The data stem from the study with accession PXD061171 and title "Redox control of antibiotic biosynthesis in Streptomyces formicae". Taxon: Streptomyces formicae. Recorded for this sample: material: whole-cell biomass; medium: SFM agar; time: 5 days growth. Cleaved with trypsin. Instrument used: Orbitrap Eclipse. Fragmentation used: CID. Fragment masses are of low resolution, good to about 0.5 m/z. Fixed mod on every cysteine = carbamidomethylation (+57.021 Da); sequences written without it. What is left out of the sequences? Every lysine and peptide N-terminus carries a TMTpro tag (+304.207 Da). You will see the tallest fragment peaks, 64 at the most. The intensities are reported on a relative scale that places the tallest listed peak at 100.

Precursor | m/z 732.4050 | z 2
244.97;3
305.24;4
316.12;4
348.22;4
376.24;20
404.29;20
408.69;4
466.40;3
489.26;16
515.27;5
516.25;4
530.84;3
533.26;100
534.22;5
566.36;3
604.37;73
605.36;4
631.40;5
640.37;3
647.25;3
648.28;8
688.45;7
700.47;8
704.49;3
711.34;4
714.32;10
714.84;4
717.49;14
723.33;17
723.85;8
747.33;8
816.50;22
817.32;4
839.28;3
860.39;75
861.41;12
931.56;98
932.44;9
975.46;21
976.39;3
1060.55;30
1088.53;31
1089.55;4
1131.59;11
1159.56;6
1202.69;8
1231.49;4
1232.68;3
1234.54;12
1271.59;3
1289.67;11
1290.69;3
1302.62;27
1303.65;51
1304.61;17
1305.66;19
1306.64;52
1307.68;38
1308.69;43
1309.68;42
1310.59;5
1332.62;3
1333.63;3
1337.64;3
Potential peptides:
1) AIDLVDEAASR [99%]
PTMs: only the fixed ones
Molecular formula: C56[13C]7H107N15[15N]2O22
Calculated mass: 1462.7952 Da
Matched intensity: 61%
Species: Streptomyces formicae
Observed mass: 1462.795 Da
Order taken from the database: none
Peak annotations:
mz,ion
404.29,y4
533.26,y5
648.28,y6
747.33,y7
860.39,y8
975.46,y9
1088.53,y10
376.24,b1
489.26,b2
604.37,b3
717.49,b4
816.50,b5
931.56,b6
1060.55,b7
1131.59,b8
1202.69,b9
1289.67,b10
316.12,y3-NH3
515.27,y5-H2O
1271.59,b10-H2O
348.22,a1
723.33,p-H2O^2
534.22,y5 13C
605.36,b3 13C
817.32,b5 13C
861.41,y8 13C
932.44,b6 13C
976.39,y9 13C
1089.55,y10 13C
1290.69,b10 13C